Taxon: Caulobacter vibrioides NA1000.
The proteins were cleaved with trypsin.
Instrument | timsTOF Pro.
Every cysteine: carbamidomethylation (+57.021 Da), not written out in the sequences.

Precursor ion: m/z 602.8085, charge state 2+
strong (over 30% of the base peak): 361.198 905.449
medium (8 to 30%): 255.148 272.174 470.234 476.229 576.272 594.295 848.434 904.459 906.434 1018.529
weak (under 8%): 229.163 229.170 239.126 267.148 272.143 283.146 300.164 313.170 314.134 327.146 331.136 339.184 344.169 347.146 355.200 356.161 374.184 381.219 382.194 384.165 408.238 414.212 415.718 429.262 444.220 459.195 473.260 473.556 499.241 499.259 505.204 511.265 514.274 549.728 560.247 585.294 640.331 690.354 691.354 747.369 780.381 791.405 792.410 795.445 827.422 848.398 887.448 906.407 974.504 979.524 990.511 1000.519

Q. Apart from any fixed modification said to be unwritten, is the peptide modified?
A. Yes; deamidation on N8.

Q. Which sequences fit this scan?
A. WLGGTLTN[Deamidated]WR
Confidence: 0.99

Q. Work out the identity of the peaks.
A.
a2	272.174
b3-H2O	339.184
y2-NH3	344.169
y2	361.198
b4	414.212
y7-H2O++	415.718
y8-H2O++	444.220
y3-NH3	459.195
y3	476.229
y4-NH3	560.247
p-NH3++	594.295
y5	690.354
y6	791.405
y7	848.434
y8-H2O	887.448
y8	905.449
y9-H2O	1000.519
y9	1018.529

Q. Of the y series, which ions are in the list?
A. y2, y3, y5, y6, y7, y8 and y9.